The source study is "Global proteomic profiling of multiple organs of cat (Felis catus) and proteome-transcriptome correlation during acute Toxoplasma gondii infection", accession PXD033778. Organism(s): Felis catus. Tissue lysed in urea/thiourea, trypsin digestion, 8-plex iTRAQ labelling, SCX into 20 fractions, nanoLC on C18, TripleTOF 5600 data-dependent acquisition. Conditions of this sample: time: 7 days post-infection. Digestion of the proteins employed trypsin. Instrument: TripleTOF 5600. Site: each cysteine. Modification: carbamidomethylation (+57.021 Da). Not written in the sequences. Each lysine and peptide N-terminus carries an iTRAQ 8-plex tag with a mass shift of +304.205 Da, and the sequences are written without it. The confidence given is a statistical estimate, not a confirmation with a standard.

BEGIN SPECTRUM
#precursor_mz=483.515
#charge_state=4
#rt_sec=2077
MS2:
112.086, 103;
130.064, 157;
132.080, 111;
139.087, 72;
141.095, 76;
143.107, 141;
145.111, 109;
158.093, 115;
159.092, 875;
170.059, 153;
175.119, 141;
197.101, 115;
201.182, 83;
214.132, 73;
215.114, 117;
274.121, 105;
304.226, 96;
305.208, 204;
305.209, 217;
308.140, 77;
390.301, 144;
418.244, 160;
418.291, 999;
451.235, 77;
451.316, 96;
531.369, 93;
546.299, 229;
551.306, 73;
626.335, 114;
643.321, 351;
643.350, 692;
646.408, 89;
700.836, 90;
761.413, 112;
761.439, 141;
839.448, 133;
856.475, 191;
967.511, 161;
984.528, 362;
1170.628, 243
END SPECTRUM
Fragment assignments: 175.119 y1 +R | 418.244 y4 +SVG | 546.299 y6 +GA | 643.350 y7 +P | 856.475 y9 +GR | 984.528 y10 +Q | 1170.628 y11 +W | 643.321 y12++ +D | 700.836 y13++ +D | 418.291 b1 +L | 646.408 b3 +LD | 761.439 b4 +D | 158.093 y1-NH3 | 215.114 y2-NH3 | 626.335 y7-NH3 | 839.448 y9-NH3 | 967.511 y10-NH3 | 390.301 a1 | 112.086 imm R-NH3 | 159.092 imm W
Best candidate: LLDDWQGRPGASVGR - 99%
Chemical formula: C77[13C]7H135N26[15N]O25
Calculated mass: 1930.0328 Da
Protein's organism: Felis catus
Observed mass: 1930.031 Da
Stretches of unproven order: G7-R8, G10-A11, S12-G14